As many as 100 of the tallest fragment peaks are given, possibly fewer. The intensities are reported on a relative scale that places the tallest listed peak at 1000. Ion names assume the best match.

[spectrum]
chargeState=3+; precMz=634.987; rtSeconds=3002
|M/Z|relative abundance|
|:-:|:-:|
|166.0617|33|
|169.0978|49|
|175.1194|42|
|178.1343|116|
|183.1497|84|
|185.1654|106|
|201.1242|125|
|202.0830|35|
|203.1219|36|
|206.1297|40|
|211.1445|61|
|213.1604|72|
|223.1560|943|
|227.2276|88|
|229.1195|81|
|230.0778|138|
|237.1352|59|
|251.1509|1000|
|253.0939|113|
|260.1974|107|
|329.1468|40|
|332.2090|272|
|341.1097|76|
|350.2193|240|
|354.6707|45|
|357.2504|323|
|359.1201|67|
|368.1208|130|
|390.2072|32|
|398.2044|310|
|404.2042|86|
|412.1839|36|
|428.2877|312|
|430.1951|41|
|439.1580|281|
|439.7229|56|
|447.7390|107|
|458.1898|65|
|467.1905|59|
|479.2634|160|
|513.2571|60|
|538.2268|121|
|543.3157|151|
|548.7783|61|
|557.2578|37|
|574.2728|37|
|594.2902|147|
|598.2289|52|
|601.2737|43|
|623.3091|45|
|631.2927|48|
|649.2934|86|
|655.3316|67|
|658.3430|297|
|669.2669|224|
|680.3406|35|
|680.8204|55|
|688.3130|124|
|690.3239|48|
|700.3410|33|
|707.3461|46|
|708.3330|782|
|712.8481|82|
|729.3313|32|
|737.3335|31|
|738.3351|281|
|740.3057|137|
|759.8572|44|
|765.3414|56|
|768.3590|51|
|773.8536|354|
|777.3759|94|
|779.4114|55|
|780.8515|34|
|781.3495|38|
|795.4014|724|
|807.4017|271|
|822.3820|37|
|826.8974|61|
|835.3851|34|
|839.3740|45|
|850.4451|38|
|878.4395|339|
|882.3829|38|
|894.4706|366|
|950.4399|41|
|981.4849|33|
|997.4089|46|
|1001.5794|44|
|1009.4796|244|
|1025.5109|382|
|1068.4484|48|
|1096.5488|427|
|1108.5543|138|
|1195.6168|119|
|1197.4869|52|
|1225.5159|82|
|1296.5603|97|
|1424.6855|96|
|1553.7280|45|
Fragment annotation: {"169.10": "int(AP)", "183.15": "int(PL-CO)", "185.17": "int(LV-CO)", "201.12": "int(VE-CO)", "202.08": "int(N[Deamidated]N-CO)", "211.14": "int(PL)", "213.16": "int(LV)", "223.16": "a2+", "229.12": "int(VE)", "230.08": "int(N[Deamidated]N)", "237.14": "int(VH)", "251.15": "b2+", "253.09": "int(HD)", "260.20": "y2+", "329.15": "int(N[Deamidated]NV)", "332.21": "b3-H2O+", "341.11": "int(EN[Deamidated]N-H2O)", "350.22": "b3+", "354.67": "b6++", "357.25": "y3+", "359.12": "int(EN[Deamidated]N)", "368.12": "int(HDD)", "398.20": "y7++", "404.20": "b7++", "428.29": "y4+", "439.16": "int(HDDA)", "439.72": "b8++", "447.74": "y8++", "458.19": "int(VEN[Deamidated]N)", "467.19": "int(VHDD)", "479.26": "b4+", "513.26": "y9++", "543.32": "y5+", "548.78": "y10++", "594.29": "b5+", "623.31": "b11++", "655.33": "y12++", "658.34": "y6+", "680.34": "a6+", "680.82": "b12++", "690.32": "b6-H2O+", "708.33": "b6+", "712.85": "y13++", "729.33": "b13-H2O++", "738.34": "b13++", "765.34": "b14-NH3++", "768.36": "y14-H2O++", "773.85": "b14++", "777.38": "y14++", "779.41": "a7+", "795.40": "y7+", "807.40": "b7+", "822.38": "b15++", "826.90": "y15++", "850.45": "a8+", "878.44": "b8+", "894.47": "y8+", "981.48": "a9+", "1009.48": "b9+", "1025.51": "y9+", "1096.55": "y10+", "1108.55": "b10+", "1195.62": "y11+", "1424.69": "y13+", "1553.73": "y14+"}
Peptide candidates:
1) HLVEN[Deamidated]NVAMVHDDAPLK (0.98)
Calculated monoisotopic mass: 1901.9305 Da; Explained intensity: 85%; Cleavages seen: 14 of 16; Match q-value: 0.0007; Protein: Vitellogenin 2 (vtg2, Q1MTC4); Protein's organism: Danio rerio; Stretches of unproven order: H1-L2, L16-K17

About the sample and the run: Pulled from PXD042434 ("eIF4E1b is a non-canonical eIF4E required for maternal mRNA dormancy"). Origin (species): Danio rerio. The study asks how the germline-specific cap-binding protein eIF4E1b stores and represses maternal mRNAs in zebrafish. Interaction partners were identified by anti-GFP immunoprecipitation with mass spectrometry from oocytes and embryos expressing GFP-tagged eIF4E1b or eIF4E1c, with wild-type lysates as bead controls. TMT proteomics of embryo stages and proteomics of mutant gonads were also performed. The proteins had been digested by trypsin. The fragmentation method was HCD.